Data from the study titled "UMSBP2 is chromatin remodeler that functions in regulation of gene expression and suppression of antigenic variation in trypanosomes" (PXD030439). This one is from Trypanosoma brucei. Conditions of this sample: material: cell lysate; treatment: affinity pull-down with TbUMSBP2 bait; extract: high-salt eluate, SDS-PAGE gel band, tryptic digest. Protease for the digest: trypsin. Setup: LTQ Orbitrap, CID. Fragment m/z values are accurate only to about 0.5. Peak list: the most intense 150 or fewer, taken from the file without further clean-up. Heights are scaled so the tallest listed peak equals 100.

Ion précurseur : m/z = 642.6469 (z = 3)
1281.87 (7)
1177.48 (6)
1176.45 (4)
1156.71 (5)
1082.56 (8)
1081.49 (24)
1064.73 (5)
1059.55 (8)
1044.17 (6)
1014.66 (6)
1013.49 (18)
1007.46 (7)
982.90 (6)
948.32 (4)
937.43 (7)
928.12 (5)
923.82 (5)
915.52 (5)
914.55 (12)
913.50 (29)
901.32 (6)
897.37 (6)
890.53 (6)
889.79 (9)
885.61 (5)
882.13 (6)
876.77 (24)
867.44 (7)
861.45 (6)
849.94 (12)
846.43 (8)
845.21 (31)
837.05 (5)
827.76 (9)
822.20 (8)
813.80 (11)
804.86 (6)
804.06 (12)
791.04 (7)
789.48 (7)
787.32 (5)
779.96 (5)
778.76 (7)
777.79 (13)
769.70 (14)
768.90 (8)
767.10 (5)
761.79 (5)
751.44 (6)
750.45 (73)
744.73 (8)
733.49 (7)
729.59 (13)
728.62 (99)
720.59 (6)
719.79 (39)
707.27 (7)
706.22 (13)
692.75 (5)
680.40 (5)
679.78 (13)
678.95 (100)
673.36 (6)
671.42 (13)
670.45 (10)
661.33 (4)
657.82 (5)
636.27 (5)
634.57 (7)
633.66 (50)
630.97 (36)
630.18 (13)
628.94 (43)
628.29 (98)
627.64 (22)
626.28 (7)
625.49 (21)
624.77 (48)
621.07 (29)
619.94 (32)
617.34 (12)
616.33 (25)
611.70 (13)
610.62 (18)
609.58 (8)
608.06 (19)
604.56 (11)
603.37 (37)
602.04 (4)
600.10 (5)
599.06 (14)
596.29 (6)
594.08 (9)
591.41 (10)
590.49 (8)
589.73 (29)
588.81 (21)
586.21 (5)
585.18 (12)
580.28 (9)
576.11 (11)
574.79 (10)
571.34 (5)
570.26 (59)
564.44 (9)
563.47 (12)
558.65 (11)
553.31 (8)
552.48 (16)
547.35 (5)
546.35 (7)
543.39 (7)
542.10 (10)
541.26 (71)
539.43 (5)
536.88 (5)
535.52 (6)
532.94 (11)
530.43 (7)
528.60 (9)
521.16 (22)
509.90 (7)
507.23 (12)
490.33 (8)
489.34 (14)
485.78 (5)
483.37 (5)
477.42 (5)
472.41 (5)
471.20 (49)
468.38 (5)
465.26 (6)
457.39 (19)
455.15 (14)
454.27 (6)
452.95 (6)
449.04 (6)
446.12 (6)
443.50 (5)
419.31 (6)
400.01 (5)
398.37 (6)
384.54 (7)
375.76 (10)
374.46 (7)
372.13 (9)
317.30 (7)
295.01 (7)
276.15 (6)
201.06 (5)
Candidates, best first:
* VSNAVVTC[+71.0371]PAYFNDAQR | 90%
Chemical formula: C83H128N24O27S
Explained intensity: 44%
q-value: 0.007
Species: Trypanosoma brucei
Precursor neutral mass: 1924.919 Da
Residues whose order the peaks leave open: V1-N3, P9-A10, D14-Q16
Identified fragments: b4 372.13, y6++ 375.76, y7++ 457.39, b5 471.20, y4 489.34, b10++ 507.23, y9++ 541.26, b6 570.26, b6 isotope 571.34, y5-H2O 585.18, b11++ 588.81, y5 603.37, y5 isotope 604.56, y10++ 628.29, b7 671.42, y11++ 678.95, b13++ 719.79, y12++ 728.62, y6 750.45, y6 isotope 751.44, y13++ 777.79, y14++ 813.80, b8 845.21, b16++ 876.77, y7 913.50, y7 isotope 914.55, b10 1013.49, b10 isotope 1014.66, y9 1081.49, y9 isotope 1082.56, b11 1176.45